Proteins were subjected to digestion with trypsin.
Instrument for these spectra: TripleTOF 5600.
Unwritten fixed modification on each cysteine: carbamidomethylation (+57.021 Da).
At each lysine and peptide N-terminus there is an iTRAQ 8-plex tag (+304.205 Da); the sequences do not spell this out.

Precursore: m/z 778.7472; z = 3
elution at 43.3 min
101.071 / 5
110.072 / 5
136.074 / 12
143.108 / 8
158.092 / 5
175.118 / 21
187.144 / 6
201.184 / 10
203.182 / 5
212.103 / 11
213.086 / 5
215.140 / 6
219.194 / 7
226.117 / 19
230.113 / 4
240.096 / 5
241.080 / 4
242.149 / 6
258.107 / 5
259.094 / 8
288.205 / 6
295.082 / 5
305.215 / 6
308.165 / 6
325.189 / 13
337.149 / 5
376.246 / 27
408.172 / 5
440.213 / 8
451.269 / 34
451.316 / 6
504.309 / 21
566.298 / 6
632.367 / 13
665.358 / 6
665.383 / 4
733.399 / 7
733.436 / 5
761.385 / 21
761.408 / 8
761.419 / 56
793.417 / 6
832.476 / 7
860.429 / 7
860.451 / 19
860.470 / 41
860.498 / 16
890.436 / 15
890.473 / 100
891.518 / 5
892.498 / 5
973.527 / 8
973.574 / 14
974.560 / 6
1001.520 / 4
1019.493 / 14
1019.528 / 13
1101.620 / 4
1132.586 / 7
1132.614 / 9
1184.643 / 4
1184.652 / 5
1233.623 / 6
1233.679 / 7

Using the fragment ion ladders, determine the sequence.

For the precursor at m/z 778.7472 in charge state 3+, the neutral mass is 2333.220 Da.

With water plus a proton (19.018) as the starting point, the y ladder from the C-terminus reads:
y1 175.118: +156.100 = R
y2 288.205: +113.087 = L/I
y3 451.269: +163.064 = Y
y4 566.298: +115.029 = D
y5 665.358: +99.060 = V
y6 793.417: +128.059 = Q
y7 890.473: +97.056 = P
y8 1019.528: +129.055 = E
Gap from the last y ion to MH+: 1314.70 = a gap (residues unknown)

b series (read from the N-terminus; start 1.007, a proton):
b1 376.246: +375.239 = A with the terminal +304.21
b2 504.309: +128.063 = Q
b3 632.367: +128.058 = Q
b4 761.408: +129.041 = E
b5 860.470: +99.062 = V
b7 1101.620: +241.150 = possibly L/I + Q (order not shown)

Between the cleavages of b 1101.620 and y 1019.528, by the precursor mass: 214.09 = possibly D + V (order not shown)

Partial sequence: AQQEV[241.150 Da][214.09 Da]EPQVDYLR. I and L are not distinguished.

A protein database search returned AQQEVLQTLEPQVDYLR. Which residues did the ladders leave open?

241.150: LQ, 241.143 by calculation
214.09: TL, 214.132 by calculation
The peptide's calculated mass is 2333.253 Da.

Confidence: highly likely, 90%
What each peak is:
imm(Q) 101.07
imm(Y) 136.07
y1-NH3 158.09
y1 175.12
internal TL-CO 187.14
internal QT-H2O 212.10
internal TL 215.14
internal PQ 226.12
internal QT 230.11
internal QE-H2O 240.10
internal LQ 242.15
internal QE 258.11
y2 288.21
tag ion 305.22
internal PQV 325.19
b1 376.25
internal PQVD 440.21
y3 451.27
b2 504.31
y4 566.30
b3 632.37
y5 665.36
b4 761.41
y6 793.42
b5 860.47
y7 890.47
b6 973.57
y8-H2O 1001.52
y8 1019.53
b7 1101.62
y9 1132.59
b8-H2O 1184.65
y10 1233.62